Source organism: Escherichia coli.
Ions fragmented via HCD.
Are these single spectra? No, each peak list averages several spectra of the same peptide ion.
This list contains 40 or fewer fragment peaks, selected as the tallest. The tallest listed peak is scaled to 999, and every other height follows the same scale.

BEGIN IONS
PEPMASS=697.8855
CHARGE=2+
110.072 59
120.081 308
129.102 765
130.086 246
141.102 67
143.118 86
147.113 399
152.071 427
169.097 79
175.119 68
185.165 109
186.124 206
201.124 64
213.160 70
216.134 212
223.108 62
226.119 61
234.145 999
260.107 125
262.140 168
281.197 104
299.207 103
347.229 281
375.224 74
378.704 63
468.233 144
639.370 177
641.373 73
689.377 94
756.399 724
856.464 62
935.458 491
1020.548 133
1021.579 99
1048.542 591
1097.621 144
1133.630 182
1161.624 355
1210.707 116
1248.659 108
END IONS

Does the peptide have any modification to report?
Yes, this peptide has oxidation on Y8.

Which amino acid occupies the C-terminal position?
That is lysine (K).

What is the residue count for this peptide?
Residues: 12.

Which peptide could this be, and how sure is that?
RAQSVVDY(ox)LISK - very high

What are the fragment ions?
- 234.15: y2
- 129.10: y1-18
- 756.40: b7
- 1048.54: b9
- 935.46: b8
- 147.11: y1
- 1161.62: b10
- 347.23: y3
- 130.09: y1-17
- 216.13: y2-18
- 1133.63: a10
- 639.37: y5
- 468.23: b8^2
- 1020.55: a9
- 1248.66: b11
- 689.38: p-17^2
- 641.37: b6
- 201.12: int(IS)
- 378.70: b7^2

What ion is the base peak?
Assignment for m/z 234.145: y2, i.e. the last 2 residues (SK), charge 1+.

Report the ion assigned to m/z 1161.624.
Peak m/z 1161.624 -> b10: the first 10 residues (RAQSVVDYLI), charge 1+.